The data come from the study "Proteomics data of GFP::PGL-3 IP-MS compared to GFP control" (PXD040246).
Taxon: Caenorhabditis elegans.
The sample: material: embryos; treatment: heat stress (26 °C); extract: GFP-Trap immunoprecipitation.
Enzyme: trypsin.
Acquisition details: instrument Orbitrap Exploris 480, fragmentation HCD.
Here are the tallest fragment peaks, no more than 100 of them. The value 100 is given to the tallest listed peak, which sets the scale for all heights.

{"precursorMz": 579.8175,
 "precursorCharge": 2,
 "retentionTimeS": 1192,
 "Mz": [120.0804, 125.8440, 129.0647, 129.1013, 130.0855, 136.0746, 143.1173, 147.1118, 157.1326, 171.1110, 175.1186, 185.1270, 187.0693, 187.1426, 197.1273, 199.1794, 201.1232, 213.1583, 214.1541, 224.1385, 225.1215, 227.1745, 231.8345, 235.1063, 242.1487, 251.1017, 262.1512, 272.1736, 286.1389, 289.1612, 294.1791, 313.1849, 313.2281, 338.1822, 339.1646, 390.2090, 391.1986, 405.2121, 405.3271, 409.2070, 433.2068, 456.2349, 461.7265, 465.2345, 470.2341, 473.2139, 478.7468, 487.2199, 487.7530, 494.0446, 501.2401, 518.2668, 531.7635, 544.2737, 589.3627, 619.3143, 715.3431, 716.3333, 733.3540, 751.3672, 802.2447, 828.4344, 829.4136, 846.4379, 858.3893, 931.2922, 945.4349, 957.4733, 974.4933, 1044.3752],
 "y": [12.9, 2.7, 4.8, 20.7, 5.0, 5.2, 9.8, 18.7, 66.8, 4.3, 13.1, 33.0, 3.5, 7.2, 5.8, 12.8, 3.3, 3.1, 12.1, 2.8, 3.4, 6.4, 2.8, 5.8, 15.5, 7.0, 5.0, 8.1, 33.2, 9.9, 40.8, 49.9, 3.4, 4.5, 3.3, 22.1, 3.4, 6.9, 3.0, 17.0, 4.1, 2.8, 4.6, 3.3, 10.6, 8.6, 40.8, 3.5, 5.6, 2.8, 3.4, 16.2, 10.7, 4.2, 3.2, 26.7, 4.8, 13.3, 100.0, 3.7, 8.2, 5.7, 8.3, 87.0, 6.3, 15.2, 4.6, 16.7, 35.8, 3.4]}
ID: ALQINTQTGGR
Probability: 99%
Other candidates: -
Modifications: none
Formula: C47H83N17O17
Theoretical neutral mass: 1157.6153 Da
Mass error: +4.5 ppm
Backbone bonds with an ion: 8 of 10
Protein match: DAF-15 (daf-15, Q68TI8)
Position in protein: 647-657
Species: Caenorhabditis elegans
Peak identities: y7 733.35, y8 846.44, a2 157.13, b3 313.18, y9-H2O++ 478.75, y9 974.49, b2 185.13, y6 619.31, y4 390.21, y9-NH3 957.47, y5 518.27, int. LQ 242.15, y7-NH3 716.33, y1 175.12, int. LQ-CO 214.15, y3 289.16, y8-NH3 829.41, y8-H2O 828.43, y9++ 487.75, y7-H2O 715.34, y5-NH3 501.24